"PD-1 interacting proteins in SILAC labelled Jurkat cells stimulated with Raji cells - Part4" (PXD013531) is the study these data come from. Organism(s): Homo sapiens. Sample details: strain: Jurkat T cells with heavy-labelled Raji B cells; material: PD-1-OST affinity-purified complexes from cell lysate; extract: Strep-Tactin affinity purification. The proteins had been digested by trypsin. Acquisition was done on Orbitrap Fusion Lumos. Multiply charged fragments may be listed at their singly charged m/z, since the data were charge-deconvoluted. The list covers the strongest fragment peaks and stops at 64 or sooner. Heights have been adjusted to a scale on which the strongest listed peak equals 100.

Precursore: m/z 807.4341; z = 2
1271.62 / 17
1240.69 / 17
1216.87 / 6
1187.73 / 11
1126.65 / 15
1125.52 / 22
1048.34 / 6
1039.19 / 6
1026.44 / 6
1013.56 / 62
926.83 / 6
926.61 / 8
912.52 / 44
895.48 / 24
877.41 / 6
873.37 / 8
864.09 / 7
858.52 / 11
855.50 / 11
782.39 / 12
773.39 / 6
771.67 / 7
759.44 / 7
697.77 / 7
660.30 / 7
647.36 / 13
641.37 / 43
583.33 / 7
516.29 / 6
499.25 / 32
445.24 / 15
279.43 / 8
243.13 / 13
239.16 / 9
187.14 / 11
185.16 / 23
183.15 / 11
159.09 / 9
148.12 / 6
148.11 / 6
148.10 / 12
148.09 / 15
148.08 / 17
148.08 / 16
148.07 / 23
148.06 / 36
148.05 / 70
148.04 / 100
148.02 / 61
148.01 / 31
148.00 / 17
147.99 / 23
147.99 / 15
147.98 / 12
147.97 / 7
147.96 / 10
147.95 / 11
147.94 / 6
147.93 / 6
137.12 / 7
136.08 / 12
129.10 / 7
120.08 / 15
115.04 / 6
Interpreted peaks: 445.24 y3 +PYR(+10.01); 641.37 y5 +PV; 855.50 y7 +TI; 912.52 y8 +G; 1013.56 y9 +T; 1126.65 y10 +L; 1240.69 y11 +N; 243.13 b2 +EL; 136.08 imm Y
Peptide call: ELMNLTGTIPVPYR(+10.01) 99%
Elemental formula: C66[13C]6H118N14[15N]4O21S | Protein's organism: Homo sapiens | Neutral mass: 1612.854 Da